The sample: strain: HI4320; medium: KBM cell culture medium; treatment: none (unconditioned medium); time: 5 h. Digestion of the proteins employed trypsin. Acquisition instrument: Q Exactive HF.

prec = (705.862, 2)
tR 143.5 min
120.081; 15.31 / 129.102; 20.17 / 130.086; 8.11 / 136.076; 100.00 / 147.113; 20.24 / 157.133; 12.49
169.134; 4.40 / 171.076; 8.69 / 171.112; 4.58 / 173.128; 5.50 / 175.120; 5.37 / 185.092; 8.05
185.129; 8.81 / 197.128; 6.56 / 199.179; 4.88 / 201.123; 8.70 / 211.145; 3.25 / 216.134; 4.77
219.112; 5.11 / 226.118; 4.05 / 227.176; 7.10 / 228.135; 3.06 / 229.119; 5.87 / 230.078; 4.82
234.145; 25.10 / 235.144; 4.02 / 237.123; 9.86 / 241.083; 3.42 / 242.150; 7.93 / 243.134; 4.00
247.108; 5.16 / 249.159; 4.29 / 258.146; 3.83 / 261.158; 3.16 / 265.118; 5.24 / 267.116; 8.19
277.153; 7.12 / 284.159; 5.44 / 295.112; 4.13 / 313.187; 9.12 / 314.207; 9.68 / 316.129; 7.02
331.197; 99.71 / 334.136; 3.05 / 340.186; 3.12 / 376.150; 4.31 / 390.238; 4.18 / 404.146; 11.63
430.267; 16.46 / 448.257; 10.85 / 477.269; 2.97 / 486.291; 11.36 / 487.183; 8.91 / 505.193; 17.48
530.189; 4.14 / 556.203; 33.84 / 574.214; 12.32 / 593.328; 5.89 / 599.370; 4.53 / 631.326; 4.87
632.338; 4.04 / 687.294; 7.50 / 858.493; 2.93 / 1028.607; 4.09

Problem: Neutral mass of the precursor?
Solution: 1409.709 Da, obtained as 2 × (m/z − 1.00728).

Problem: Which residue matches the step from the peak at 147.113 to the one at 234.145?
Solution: The gap amounts to 87.032; the matching residue is serine (S) at residue mass 87.032.

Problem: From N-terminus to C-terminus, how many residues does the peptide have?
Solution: 12 residues in total.

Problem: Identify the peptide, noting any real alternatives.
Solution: (-17.03)-QEYTSLLYVPSK, 99%

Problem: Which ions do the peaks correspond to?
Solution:
* 129.102 = y1-H2O
* 130.086 = y1-NH3
* 136.076 = Y immonium
* 147.113 = y1
* 169.134 = internal VP-CO
* 173.128 = internal SL-CO
* 185.092 = internal PS
* 197.128 = internal VP
* 199.179 = internal LL-CO
* 201.123 = internal SL
* 216.134 = y2-H2O
* 227.176 = internal LL
* 234.145 = y2
* 237.123 = internal YT-CO
* 241.083 = b2
* 247.108 = internal YT-H2O
* 249.159 = internal LY-CO
* 265.118 = internal YT
* 277.153 = internal LY
* 284.159 = internal VPS
* 313.187 = y3-H2O
* 314.207 = internal SLL
* 331.197 = y3
* 376.150 = a3
* 390.238 = internal LLY
* 404.146 = b3
* 430.267 = y4
* 477.269 = internal SLLY
* 487.183 = b4-H2O
* 505.193 = b4
* 574.214 = b5-H2O
* 593.328 = y5
* 687.294 = b6-H2O